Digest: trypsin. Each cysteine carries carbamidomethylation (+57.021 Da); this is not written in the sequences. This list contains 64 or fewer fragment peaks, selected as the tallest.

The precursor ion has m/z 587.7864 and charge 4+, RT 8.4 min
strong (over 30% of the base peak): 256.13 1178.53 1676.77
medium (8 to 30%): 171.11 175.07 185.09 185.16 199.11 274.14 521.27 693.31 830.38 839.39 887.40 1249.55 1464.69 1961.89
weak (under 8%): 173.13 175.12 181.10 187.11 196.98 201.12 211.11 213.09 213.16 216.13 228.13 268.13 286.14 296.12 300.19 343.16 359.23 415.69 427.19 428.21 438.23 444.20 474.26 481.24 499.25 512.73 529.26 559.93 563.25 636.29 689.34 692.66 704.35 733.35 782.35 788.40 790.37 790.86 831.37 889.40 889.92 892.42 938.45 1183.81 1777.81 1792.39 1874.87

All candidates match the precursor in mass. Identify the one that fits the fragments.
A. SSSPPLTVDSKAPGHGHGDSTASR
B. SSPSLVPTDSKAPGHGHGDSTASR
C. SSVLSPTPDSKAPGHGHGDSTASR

The answer is SSVLSPTPDSKAPGHGHGDSTASR, option C.

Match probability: 0.99
Labelled peaks:
mz,ion
173.13,internal LS-CO
175.07,b2
175.12,y1
181.10,internal PT-H2O
185.09,internal SP
185.16,internal VL-CO
187.11,internal SV
199.11,internal PT
201.12,internal LS
213.09,internal PD
213.16,internal VL
216.13,internal SK
256.13,b3-H2O
268.13,internal SPT-H2O
274.14,b3
286.14,internal SPT
300.19,internal SVL
415.69,y8++
428.21,internal PDSK
444.20,y9++
474.26,b5
499.25,internal PDSKA
512.73,y10++
521.27,y5
636.29,y6
689.34,y14++
693.31,y7
790.37,y16++
830.38,y8
887.40,y9
889.40,y18++
1178.53,y12
1249.55,y13
1464.69,y15
1676.77,y17
1777.81,y18
1874.87,y19
1961.89,y20